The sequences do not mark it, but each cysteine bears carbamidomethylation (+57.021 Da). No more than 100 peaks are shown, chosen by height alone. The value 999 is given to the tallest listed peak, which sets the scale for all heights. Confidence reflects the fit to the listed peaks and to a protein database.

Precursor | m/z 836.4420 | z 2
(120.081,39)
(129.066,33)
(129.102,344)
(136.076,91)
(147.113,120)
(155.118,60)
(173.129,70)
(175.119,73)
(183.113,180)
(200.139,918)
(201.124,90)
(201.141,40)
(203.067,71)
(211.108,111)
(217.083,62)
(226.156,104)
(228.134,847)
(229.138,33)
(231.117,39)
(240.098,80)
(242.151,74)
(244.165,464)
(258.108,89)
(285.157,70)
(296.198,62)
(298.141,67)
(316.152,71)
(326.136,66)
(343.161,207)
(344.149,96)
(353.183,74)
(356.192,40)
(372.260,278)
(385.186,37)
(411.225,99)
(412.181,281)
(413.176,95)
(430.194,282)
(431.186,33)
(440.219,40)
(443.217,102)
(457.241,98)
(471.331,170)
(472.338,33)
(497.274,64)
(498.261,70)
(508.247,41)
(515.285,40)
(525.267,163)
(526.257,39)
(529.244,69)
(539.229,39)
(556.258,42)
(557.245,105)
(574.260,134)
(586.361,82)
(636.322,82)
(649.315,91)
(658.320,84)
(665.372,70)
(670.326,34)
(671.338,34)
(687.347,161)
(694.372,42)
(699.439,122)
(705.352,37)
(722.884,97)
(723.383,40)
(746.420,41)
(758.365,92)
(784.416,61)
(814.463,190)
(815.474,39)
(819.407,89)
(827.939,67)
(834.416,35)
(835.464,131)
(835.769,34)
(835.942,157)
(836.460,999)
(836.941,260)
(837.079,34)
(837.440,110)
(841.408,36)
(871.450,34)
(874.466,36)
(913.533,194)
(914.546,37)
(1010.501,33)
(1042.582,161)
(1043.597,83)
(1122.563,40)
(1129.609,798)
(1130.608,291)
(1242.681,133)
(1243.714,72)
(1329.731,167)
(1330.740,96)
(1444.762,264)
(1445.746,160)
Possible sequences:
* NLDSISEVDLDVKPK	near certain
Formula: C72H122N18O27
Calculated mass: 1670.8727 Da
Precursor mass error: -1.9 ppm
Matched intensity: 62%
Neutral mass: 1670.869 Da
Peak annotations:
- y1-H2O, 129.102
- y1, 147.113
- internal SI-CO, 173.129
- internal SI-H2O, 183.113
- a2, 200.139
- internal SI, 201.124
- a2 M+1, 201.141
- internal DS, 203.067
- b2-NH3, 211.108
- internal SE, 217.083
- y2-H2O, 226.156
- b2, 228.134
- b2 M+1, 229.138
- y2, 244.165
- internal LDS-H2O, 298.141
- internal LDS, 316.152
- b3-NH3, 326.136
- b3, 343.161
- y3, 372.260
- b4-H2O, 412.181
- b4, 430.194
- internal VDLD, 443.217
- y4, 471.331
- y4 M+1, 472.338
- b5-H2O, 525.267
- b5-NH3, 526.257
- y5, 586.361
- y12²⁺, 665.372
- y6, 699.439
- y13²⁺, 722.884
- y13²⁺ M+1, 723.383
- y7, 814.463
- y7 M+1, 815.474
- precursor-NH3²⁺, 827.939
- b8-NH3, 841.408
- y8, 913.533
- y9, 1042.582
- y10, 1129.609
- y10 M+1, 1130.608
- y11, 1242.681
- y12, 1329.731
- y12 M+1, 1330.740
- y13, 1444.762

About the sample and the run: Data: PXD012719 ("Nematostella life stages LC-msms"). Organism: Nematostella vectensis. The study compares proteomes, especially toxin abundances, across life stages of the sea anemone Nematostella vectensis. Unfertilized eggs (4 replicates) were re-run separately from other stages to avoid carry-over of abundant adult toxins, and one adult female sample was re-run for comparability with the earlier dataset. Digestion enzyme: trypsin. Instrument and fragmentation method: Q Exactive, HCD.